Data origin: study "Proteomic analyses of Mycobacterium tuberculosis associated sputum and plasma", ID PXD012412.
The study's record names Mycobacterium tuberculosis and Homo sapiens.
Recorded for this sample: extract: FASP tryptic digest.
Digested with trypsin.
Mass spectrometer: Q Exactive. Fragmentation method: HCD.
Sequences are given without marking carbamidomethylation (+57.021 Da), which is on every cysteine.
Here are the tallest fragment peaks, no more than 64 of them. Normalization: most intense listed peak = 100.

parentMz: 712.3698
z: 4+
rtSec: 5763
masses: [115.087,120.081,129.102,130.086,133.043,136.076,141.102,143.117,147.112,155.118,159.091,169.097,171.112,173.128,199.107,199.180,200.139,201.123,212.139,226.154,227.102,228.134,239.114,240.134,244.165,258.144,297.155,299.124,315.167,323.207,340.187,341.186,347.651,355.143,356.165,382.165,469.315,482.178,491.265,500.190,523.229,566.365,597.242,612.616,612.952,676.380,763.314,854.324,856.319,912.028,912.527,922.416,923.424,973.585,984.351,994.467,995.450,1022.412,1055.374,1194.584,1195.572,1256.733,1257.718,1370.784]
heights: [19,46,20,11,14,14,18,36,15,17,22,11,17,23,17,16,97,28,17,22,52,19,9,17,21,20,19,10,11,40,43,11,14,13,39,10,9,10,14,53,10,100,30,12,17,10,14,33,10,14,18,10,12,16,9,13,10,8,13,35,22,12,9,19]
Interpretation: no confident match
A peptide near this m/z would explain some peaks: THTCPPCPAPELLGGPSVFLFPPKPK, charge 4, m/z 711.87; its peaks: y1 147.112; b2 239.114; y2 244.165; y4 469.315; b4 500.190; y5 566.365; b5 597.242; b7 854.324; y8 973.585; b9 1022.412; y11 1256.733; y13 1370.784